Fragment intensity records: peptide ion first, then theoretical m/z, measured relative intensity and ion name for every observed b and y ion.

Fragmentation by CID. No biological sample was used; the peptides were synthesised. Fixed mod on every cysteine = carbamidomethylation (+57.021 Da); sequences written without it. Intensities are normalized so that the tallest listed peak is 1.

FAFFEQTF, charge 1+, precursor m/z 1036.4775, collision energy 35
366.181 / 0.030 (b3)
395.193 / 0.030 (y3)
513.250 / 0.040 (b4)
524.235 / 0.040 (y4)
642.292 / 0.200 (b5)
671.304 / 0.080 (y5)
770.351 / 0.590 (b6)
818.372 / 0.210 (y6)
871.398 / 1.000 (b7)
889.409 / 0.020 (y7)

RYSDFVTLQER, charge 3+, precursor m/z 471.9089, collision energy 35
175.119 / 0.021 (y1)
216.614 / 0.021 (y3²⁺)
273.156 / 0.129 (y4²⁺)
304.162 / 0.215 (y2)
323.680 / 0.807 (y5²⁺)
335.153 / 0.021 (b5²⁺)
373.214 / 0.172 (y6²⁺)
384.687 / 0.839 (b6²⁺)
432.220 / 0.731 (y3)
435.211 / 0.559 (b7²⁺)
446.748 / 0.011 (y7²⁺)
491.753 / 0.194 (b8²⁺)
522.231 / 0.097 (b4)
545.304 / 0.344 (y4)
547.777 / 0.032 (y9²⁺)
555.783 / 0.140 (b9²⁺)
620.304 / 0.054 (b10²⁺)
629.309 / 0.032 (y10²⁺)
646.352 / 1.000 (y5)
669.299 / 0.688 (b5)
745.420 / 0.032 (y6)
768.367 / 0.452 (b6)
869.415 / 0.118 (b7)
982.499 / 0.011 (b8)

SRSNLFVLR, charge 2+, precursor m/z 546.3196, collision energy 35
175.119 / 0.460 (y1)
244.140 / 0.160 (b2)
279.653 / 0.020 (b5²⁺)
288.203 / 0.170 (y2)
331.172 / 0.050 (b3)
353.188 / 0.040 (b6²⁺)
387.271 / 0.230 (y3)
402.722 / 0.050 (b7²⁺)
445.215 / 0.100 (b4)
502.804 / 0.120 (y8²⁺)
534.340 / 0.540 (y4)
558.299 / 0.130 (b5)
647.424 / 0.250 (y5)
705.368 / 0.410 (b6)
761.467 / 0.240 (y6)
804.436 / 0.810 (b7)
848.499 / 1.000 (y7)
917.520 / 0.820 (b8)

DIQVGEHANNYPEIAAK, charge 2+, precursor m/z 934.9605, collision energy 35
289.187 / 0.074 (y3)
357.177 / 0.158 (b3)
402.271 / 0.137 (y4)
456.245 / 0.063 (b4)
482.728 / 0.063 (b9²⁺)
510.261 / 0.032 (y9²⁺)
513.267 / 0.042 (b5)
531.314 / 0.032 (y5)
539.749 / 0.011 (b10²⁺)
614.309 / 0.126 (y11²⁺)
621.281 / 0.042 (b11²⁺)
628.366 / 0.737 (y6)
642.309 / 0.084 (b6)
669.807 / 0.021 (b12²⁺)
678.831 / 0.042 (y12²⁺)
707.341 / 0.242 (y13²⁺)
734.329 / 0.126 (b13²⁺)
756.876 / 0.274 (y14²⁺)
779.368 / 0.242 (b7)
790.871 / 0.074 (b14²⁺)
791.430 / 0.242 (y7)
820.905 / 0.168 (y15²⁺)
826.389 / 0.147 (b15²⁺)
850.405 / 0.295 (b8)
861.908 / 0.053 (b16²⁺)
877.447 / 1.000 (y16²⁺)
905.473 / 0.147 (y8)
964.448 / 0.158 (b9)
1019.516 / 0.379 (y9)
1078.491 / 0.221 (b10)
1090.553 / 0.484 (y10)
1227.612 / 0.495 (y11)
1241.555 / 0.779 (b11)
1338.607 / 0.032 (b12)
1356.654 / 0.074 (y12)
1413.676 / 0.368 (y13)
1467.650 / 0.137 (b13)
1512.744 / 0.084 (y14)
1580.734 / 0.189 (b14)
1651.771 / 0.116 (b15)
1722.808 / 0.063 (b16)

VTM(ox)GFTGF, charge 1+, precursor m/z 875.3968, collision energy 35
324.155 / 0.086 (y3)
348.159 / 0.074 (b3)
405.180 / 0.086 (b4)
471.224 / 0.062 (y4)
528.245 / 0.136 (y5)
552.249 / 1.000 (b5)
653.296 / 0.926 (b6)
675.281 / 0.926 (y6)
710.318 / 0.876 (b7)
776.328 / 0.222 (y7)